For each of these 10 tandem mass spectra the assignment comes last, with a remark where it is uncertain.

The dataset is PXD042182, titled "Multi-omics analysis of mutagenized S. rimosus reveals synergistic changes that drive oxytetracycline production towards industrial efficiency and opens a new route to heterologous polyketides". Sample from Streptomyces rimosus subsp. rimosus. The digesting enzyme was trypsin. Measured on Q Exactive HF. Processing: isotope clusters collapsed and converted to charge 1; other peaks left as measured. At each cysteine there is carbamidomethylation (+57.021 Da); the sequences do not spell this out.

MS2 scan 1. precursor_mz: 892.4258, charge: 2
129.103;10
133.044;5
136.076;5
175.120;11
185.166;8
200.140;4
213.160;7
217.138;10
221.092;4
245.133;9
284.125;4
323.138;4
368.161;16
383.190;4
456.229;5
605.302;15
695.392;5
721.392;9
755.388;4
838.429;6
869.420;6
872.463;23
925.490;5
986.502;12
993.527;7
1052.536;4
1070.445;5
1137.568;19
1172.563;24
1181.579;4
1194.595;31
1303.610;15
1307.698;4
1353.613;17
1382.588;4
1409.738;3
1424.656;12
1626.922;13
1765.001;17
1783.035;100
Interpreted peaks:
175.12	y(1)+
605.30	y(6)+
872.46	y(9)+
986.50	y(10)+
1172.56	y(12)+
1303.61	y(13)+
221.09	b(2)+
368.16	b(3)+
136.08	Imm-Y
Peptide: GYFLMGENPAVGSANTR
Certainty: firm, 99%
Explained intensity: 27%
Protein's organism: Streptomyces rimosus

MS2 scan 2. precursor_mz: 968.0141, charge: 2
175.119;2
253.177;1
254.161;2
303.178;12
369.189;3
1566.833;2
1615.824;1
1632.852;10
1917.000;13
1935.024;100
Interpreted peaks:
175.12	y(1)+
303.18	y(2)+
1566.83	y(15)+
254.16	b(2)+
369.19	b(3)+
1632.85	b(16)+
1615.82	b(16)-NH3+
1935.02	p+
Peptide: RPDVFHAAVVGAPVTDQR
Certainty: tentative, 60%
Other candidates: other (tentative, 40%)

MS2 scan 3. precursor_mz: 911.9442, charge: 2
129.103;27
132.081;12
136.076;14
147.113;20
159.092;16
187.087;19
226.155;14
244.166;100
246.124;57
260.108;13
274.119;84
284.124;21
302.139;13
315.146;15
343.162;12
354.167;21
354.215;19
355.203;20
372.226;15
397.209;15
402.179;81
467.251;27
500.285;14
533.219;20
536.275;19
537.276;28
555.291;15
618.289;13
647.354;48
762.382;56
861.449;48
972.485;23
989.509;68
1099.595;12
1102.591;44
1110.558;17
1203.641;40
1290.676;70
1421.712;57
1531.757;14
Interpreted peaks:
147.11	y(1)+
244.17	y(2)+
372.23	y(3)+
500.29	y(4)+
647.35	y(5)+
762.38	y(6)+
861.45	y(7)+
989.51	y(8)+
1102.59	y(9)+
1203.64	y(10)+
1290.68	y(11)+
1421.71	y(12)+
274.12	b(2)+
402.18	b(3)+
533.22	b(4)+
129.10	y(1)-H2O+
226.16	y(2)-H2O+
354.22	y(3)-H2O+
355.20	y(3)-NH3+
972.49	y(8)-NH3+
1531.76	y(13)-H2O+
246.12	a(2)+
260.11	int(QM)
315.15	int(WQ)
343.16	int(QVD)
159.09	Imm-W
Peptide: SWQMSTIQVDFQQPK
Certainty: firm, 99%
Explained intensity: 80%
Protein's organism: Streptomyces rimosus

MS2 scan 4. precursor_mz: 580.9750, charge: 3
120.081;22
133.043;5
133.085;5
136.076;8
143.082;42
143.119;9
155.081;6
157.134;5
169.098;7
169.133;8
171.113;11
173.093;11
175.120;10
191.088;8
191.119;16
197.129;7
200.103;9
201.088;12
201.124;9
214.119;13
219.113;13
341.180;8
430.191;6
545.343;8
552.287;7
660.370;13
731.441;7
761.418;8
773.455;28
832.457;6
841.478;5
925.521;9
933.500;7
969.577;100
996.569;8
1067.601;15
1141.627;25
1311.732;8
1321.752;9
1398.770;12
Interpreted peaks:
545.34	y(4)+
660.37	y(5)+
773.46	y(6)+
969.58	y(8)+
1141.63	y(10)+
1311.73	y(12)+
1398.77	y(13)+
143.08	b(2)+
214.12	b(3)+
430.19	b(5)+
143.12	int(GI-CO)
169.13	int(PV-CO)
171.11	int(GI)
173.09	int(AE-CO)
197.13	int(PV)
201.09	int(AE)
Peptide: AAAESGIGDPVLDELRK
Certainty: firm, 99%
Explained intensity: 60%
Protein's organism: Streptomyces rimosus

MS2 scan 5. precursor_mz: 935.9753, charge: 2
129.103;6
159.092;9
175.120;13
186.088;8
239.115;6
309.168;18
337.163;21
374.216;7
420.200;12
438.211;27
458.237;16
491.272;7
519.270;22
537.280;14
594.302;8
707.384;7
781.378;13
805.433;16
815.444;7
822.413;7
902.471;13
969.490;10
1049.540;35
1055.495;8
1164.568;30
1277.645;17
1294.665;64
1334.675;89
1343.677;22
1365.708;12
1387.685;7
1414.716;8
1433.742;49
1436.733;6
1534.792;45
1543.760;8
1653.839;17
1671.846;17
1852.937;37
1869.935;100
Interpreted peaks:
175.12	y(1)+
374.22	y(3)+
815.44	y(8)+
902.47	y(9)+
1049.54	y(10)+
1164.57	y(11)+
1277.65	y(12)+
1334.68	y(13)+
1433.74	y(14)+
1534.79	y(15)+
1671.85	y(16)+
337.16	b(4)+
438.21	b(5)+
537.28	b(6)+
594.30	b(7)+
707.38	b(8)+
822.41	b(9)+
969.49	b(10)+
1653.84	y(16)-H2O+
420.20	b(5)-H2O+
519.27	b(6)-H2O+
309.17	a(4)+
239.12	int(HT)
Peptide: GAAHTVGLDFSGAALEQAR
Certainty: firm, 99%
Explained intensity: 59%
Protein's organism: Streptomyces rimosus

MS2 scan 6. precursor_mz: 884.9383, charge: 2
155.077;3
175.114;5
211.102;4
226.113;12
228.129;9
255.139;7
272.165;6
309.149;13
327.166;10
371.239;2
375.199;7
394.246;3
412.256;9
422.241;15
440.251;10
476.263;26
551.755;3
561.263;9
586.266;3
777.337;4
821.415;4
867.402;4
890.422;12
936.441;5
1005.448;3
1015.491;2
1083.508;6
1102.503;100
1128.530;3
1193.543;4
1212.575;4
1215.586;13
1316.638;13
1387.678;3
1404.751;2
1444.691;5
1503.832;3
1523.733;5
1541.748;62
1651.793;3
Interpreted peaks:
375.20	y(3)+
561.26	y(5)+
777.34	y(7)+
890.42	y(8)+
1005.45	y(9)+
1102.50	y(10)+
551.76	y(10)++
1215.59	y(11)+
1316.64	y(12)+
1387.68	y(13)+
1444.69	y(14)+
1541.75	y(15)+
1523.73	y(15)-H2O+
1651.79	y(16)-H2O+
327.17	int(PGAT)
440.25	int(PGATL)
Peptide: VQPGATLPDLTDADAER
Certainty: firm, 99%
Explained intensity: 63%
Protein's organism: Streptomyces rimosus

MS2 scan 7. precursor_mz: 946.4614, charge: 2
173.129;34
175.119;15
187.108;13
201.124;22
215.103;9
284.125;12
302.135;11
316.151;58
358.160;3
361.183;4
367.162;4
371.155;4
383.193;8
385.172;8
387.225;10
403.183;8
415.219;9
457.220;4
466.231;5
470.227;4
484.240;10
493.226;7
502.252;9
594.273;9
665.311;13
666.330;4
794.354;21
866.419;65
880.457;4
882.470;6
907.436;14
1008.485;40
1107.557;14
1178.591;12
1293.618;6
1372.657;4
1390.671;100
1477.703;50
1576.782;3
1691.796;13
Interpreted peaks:
493.23	y(5)+
594.27	y(6)+
665.31	y(7)+
794.35	y(8)+
907.44	y(9)+
1008.49	y(10)+
1107.56	y(11)+
1178.59	y(12)+
1293.62	y(13)+
1390.67	y(14)+
1477.70	y(15)+
1576.78	y(16)+
1691.80	y(17)+
201.12	b(2)+
316.15	b(3)+
415.22	b(4)+
502.25	b(5)+
1372.66	y(14)-H2O+
484.24	b(5)-H2O+
866.42	b(9)-H2O+
173.13	a(2)+
387.23	a(4)+
187.11	int(VS)
215.10	int(VD)
284.13	int(PDA)
302.14	int(DVS)
371.16	int(SPDA)
383.19	int(PDAV)
Peptide: TVDVSPDAVTIEATGSSDK
Certainty: firm, 99%
Explained intensity: 89%
Protein's organism: Streptomyces rimosus

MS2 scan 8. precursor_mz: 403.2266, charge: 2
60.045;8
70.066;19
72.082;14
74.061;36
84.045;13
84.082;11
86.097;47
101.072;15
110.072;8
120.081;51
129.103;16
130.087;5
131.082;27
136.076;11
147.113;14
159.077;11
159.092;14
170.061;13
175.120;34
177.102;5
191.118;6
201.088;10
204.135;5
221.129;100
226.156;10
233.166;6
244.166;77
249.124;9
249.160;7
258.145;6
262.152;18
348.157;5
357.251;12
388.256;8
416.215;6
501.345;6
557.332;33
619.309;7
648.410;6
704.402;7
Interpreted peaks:
147.11	y(1)+
244.17	y(2)+
357.25	y(3)+
557.33	y(5)+
704.40	y(6)+
249.12	b(2)+
129.10	y(1)-H2O+
130.09	y(1)-NH3+
226.16	y(2)-H2O+
74.06	a(1)+
221.13	a(2)+
201.09	int(AE)
348.16	int(FAE)
70.07	Imm-P
84.05	Imm-E-H2O
84.08	Imm-K-NH3
86.10	Imm-L/I
120.08	Imm-F
Peptide: TFAELPK
Certainty: firm, 98%
Explained intensity: 66%
Protein's organism: Streptomyces rimosus

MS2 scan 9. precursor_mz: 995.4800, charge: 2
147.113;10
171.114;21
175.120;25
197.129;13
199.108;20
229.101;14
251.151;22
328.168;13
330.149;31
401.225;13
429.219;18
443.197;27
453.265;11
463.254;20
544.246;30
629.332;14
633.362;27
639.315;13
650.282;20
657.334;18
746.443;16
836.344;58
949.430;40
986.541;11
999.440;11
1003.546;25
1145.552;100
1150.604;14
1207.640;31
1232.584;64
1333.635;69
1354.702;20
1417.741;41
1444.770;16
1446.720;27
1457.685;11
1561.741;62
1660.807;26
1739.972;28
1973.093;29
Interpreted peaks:
147.11	y(1)+
463.25	y(4)+
633.36	y(6)+
746.44	y(7)+
1003.55	y(10)+
1150.60	y(11)+
1207.64	y(12)+
1354.70	y(13)+
Peptide: FTDGSQFGFGAEIGISTQK
Certainty: good, 90%
Explained intensity: 15%
Protein's organism: Streptomyces rimosus

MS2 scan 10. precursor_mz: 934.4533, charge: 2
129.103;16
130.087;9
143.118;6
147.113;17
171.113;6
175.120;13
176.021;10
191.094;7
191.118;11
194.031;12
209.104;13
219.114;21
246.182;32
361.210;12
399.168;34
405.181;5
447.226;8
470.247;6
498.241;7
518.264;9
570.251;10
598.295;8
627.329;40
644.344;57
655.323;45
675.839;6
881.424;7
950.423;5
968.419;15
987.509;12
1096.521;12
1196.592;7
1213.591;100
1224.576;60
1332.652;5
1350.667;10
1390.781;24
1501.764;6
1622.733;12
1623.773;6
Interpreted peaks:
147.11	y(1)+
246.18	y(2)+
361.21	y(3)+
644.34	y(5)+
1213.59	y(10)+
1350.67	y(11)+
219.11	b(2)+
447.23	b(4)+
518.26	b(5)+
655.32	b(6)+
881.42	b(8)+
1096.52	b(10)+
1224.58	b(11)+
1622.73	b(14)+
129.10	y(1)-H2O+
130.09	y(1)-NH3+
598.30	y(10)-H2O++
1332.65	y(11)-H2O+
191.12	a(2)+
627.33	a(6)+
209.10	int(AH)
399.17	int(PWD)
498.24	int(PWDV)
570.25	int(PESQQ)
Peptide: AFIDAHPESQQPWDVK
Certainty: firm, 99%
Explained intensity: 79%
Protein's organism: Streptomyces rimosus